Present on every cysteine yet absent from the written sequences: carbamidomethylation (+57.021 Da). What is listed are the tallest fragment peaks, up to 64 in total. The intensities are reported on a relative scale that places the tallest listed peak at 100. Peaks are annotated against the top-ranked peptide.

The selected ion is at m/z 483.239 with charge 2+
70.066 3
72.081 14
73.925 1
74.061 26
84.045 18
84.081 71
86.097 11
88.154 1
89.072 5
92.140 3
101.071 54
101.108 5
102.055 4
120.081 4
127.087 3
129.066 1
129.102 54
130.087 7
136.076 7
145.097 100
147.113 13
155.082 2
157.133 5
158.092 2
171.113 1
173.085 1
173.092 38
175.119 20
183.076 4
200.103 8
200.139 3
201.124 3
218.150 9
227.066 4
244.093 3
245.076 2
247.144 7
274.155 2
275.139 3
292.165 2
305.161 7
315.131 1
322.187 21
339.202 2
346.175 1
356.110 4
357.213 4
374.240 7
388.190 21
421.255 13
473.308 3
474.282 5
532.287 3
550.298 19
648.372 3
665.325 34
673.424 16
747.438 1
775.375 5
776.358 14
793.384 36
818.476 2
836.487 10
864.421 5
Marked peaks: 175.119 y1 +R; 322.187 y2 +F; 421.255 y3 +V; 550.298 y4 +E; 665.325 y5 +D; 793.384 y6 +Q; 864.421 y7 +A; 173.092 b2 +TA; 158.092 y1-NH3; 305.161 y2-NH3; 532.287 y4-H2O; 775.375 y6-H2O; 776.358 y6-NH3; 388.190 y6-H2O++; 155.082 b2-H2O; 74.061 a1; 145.097 a2; 200.103 internal AQ; 227.066 internal DE-H2O; 244.093 internal QD; 245.076 internal DE; 247.144 internal VF; 315.131 internal AQD; 72.081 Imm-V; 84.045 Imm-E-H2O; 101.071 Imm-Q; 102.055 Imm-E; 120.081 Imm-F
Putative peptide: TAQDEVFR, 0.99
Mods: none | Chemical formula: C41H64N12O15 | Cleavages seen: 7 of 7 | Protein match: Thioredoxin reductase (Cthe_1946, A3DGT5) | Protein positions: 303-310 | Protein's organism: Acetivibrio thermocellus | Neutral mass: 964.463 Da | Residues whose order the peaks leave open: none
Looks chimeric with: KYSLVGVAK/2 at m/z 482.80, with 147.113 y1; 218.150 y2; 292.165 b2; 374.240 y4; 473.308 y5; 648.372 b6; 673.424 y7; 747.438 b7; 818.476 b8; 836.487 y8

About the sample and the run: Recorded for this sample: organism: SEM1b microbial consortium (Ruminiclostridium thermocellum, Coprothermobacter proteolyticus, Methanothermobacter thermautotrophicus and others); material: cells from culture; medium: spruce cellulose medium; time: 38 h. Digestion was done with trypsin. Acquisition details: instrument Q Exactive, fragmentation HCD.